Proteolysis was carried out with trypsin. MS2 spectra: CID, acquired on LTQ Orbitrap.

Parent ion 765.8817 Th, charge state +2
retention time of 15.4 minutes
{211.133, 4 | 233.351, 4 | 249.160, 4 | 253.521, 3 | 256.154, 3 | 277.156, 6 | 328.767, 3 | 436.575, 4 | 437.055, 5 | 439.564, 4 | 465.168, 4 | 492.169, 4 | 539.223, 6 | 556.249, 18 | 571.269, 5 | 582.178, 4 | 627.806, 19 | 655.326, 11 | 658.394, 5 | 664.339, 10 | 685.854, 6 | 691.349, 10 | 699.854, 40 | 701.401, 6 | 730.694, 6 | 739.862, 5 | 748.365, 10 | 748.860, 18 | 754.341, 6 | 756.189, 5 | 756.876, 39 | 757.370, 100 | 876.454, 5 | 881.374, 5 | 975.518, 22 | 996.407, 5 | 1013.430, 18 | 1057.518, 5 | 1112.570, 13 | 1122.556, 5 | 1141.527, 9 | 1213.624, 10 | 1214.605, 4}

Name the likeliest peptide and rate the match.
IYIKDENVHTNAN
Chance of being right: 99%
Also possible: -

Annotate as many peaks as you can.
757.370 (parent-NH3^2), 699.854 (b12^2), 756.876 (parent-H2O^2), 975.518 (b8), 627.806 (y11^2), 556.249 (y5), 1013.430 (y9), 1112.570 (b9), 691.349 (b12-NH3^2), 1213.624 (b10), 664.339 (b11^2), 1141.527 (y10), 539.223 (y5-NH3), 277.156 (b2), 876.454 (b7), 881.374 (y8-NH3), 996.407 (y9-NH3), 571.269 (y10^2), 249.160 (a2)

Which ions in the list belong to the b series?
b2, b7, b8, b9, b10, b11 and b12.

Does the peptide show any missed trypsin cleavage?
1 altogether: after K4.

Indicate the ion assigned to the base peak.
Peak at m/z 757.370, assigned parent-NH3^2: the whole peptide after loss of ammonia.

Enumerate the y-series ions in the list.
y5, y9, y10 and y11.